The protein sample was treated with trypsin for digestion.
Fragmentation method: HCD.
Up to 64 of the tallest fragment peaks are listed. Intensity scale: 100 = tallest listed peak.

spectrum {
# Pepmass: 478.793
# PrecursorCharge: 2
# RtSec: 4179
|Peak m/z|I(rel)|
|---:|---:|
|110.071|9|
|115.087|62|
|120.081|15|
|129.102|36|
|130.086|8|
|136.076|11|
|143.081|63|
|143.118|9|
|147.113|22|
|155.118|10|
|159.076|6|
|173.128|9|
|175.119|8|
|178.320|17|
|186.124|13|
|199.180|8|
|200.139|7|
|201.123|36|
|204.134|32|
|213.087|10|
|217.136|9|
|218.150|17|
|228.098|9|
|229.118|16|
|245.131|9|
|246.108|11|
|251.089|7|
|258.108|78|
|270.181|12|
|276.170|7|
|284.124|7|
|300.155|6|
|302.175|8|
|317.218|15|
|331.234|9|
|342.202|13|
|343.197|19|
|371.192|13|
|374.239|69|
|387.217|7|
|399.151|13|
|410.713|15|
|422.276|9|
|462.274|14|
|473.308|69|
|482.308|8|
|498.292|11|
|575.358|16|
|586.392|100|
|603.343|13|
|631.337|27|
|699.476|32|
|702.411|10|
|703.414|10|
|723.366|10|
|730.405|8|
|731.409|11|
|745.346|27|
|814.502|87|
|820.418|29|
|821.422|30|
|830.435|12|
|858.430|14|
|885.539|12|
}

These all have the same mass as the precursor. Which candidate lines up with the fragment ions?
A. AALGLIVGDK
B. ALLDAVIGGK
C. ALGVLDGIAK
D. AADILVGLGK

D, sequence AADILVGLGK.

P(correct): 0.99
Assignments: a2 = 115.09, y1-H2O = 129.10, y1-NH3 = 130.09, b2 = 143.08, y1 = 147.11, y2-H2O = 186.12, int(DI-CO) = 201.12, y2 = 204.13, int(DI) = 229.12, b3 = 258.11, int(LVG) = 270.18, int(ADI) = 300.16, y3 = 317.22, int(DIL) = 342.20, a4 = 343.20, b4 = 371.19, y4 = 374.24, y5 = 473.31, y6 = 586.39, y7 = 699.48, y8 = 814.50, y9 = 885.54
Another precursor seems to contribute: VMRPFVTGSIPDADFKK (4+), giving b3 = 387.22, y3 = 422.28, b5 = 631.34, y6 = 723.37, b6 = 730.41, y7 = 820.42